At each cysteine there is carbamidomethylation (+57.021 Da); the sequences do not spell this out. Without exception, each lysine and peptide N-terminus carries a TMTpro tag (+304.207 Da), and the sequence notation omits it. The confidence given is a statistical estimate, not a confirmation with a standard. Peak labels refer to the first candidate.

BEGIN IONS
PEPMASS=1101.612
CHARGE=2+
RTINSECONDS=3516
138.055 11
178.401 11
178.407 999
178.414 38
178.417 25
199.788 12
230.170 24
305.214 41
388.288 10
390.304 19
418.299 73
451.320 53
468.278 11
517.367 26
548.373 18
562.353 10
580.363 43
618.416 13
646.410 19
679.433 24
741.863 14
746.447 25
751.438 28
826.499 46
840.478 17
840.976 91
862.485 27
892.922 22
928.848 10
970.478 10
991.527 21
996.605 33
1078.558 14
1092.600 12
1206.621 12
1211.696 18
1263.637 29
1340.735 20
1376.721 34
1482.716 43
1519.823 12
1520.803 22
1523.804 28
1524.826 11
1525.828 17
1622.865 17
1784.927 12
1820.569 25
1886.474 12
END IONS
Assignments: y1 +K = 451.320 | y2 +E = 580.363 | y3 +V = 679.433 | y4 +F = 826.499 | y6 +GI = 996.605 | y8 +SQ = 1211.696 | y9 +E = 1340.735 | y13 = 1784.927 | b1 +I = 418.299 | b2 +V = 517.367 | b3 +E = 646.410 | b5 +TD = 862.485 | b6 +E = 991.527 | b7 +S = 1078.558 | b8 +Q = 1206.621 | b9 +G = 1263.637 | b10 +I = 1376.721 | b11 +F = 1523.804 | b12 +V = 1622.865 | y2-H2O = 562.353 | a1 = 390.304 | a3 = 618.416 | precursor-H2O++ = 1092.600 | whole tag = 305.214
Top hit: IVETDESQGIFVEK
Assignment confidence: near certain, 99%
Mods: only the fixed ones
Theoretical neutral mass: 2201.2077 Da
Explained intensity: 30%
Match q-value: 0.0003
From protein: Adhesion G protein-coupled receptor A3 (ADGRA3, Q8IWK6)
Protein's organism: Homo sapiens
Measured neutral mass: 2201.209 Da

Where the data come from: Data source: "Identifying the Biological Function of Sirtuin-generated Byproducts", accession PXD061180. The sample was prepared from Homo sapiens. The sample: strain: HCT116; material: cell lysate; extract: soluble fraction after 48-58 °C heat gradient; multiplexed treatments: water control, O-acetyl-ADP-ribose, ADP-ribose, nicotinamide, NAD, AMP (1 mM each). The proteins were cleaved with trypsin. Fragmentation: HCD; instrument: Orbitrap Fusion Lumos.